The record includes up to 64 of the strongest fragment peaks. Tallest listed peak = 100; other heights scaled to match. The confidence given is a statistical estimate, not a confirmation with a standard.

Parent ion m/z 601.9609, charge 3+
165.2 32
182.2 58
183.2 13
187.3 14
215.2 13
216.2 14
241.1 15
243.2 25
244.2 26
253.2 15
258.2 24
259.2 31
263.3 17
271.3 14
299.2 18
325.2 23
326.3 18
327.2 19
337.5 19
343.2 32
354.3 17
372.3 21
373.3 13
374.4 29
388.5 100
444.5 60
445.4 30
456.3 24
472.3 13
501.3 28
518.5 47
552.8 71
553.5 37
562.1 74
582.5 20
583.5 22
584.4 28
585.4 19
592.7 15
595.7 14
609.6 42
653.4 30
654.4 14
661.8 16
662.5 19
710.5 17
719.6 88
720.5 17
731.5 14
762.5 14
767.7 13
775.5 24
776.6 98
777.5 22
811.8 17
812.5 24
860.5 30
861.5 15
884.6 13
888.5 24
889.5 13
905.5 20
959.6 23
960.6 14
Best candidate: RSEAPPHIFSISDNAY - very high
Molecular formula: C80H118N22O26
Share of listed intensity explained: 45%
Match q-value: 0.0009
Specificity: one end was not made by the enzyme
Peak assignments:
mz,ion
182.2,y1
253.2,y2
244.2,b2
187.3,b3^2
271.3,b5^2
775.5,b7
388.5,b7^2
888.5,b8
518.5,b9^2
562.1,b10^2
719.6,b13^2
776.6,b14^2
552.8,b10-18^2
609.6,b11-18^2
216.2,a2
444.5,b4 or b8^2
889.5,b8 iso1

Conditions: The sample derives from Homo sapiens. Sample conditions: material: skeletal muscle biopsy; clinical group: healthy (no neuromuscular disorder); extract: whole tissue protein lysate, tryptic digest. For digestion, trypsin was used. Spectra were acquired by HCD fragmentation; the instrument was Orbitrap Fusion Lumos. Low-resolution MS/MS; allow 0.5 m/z on fragment masses.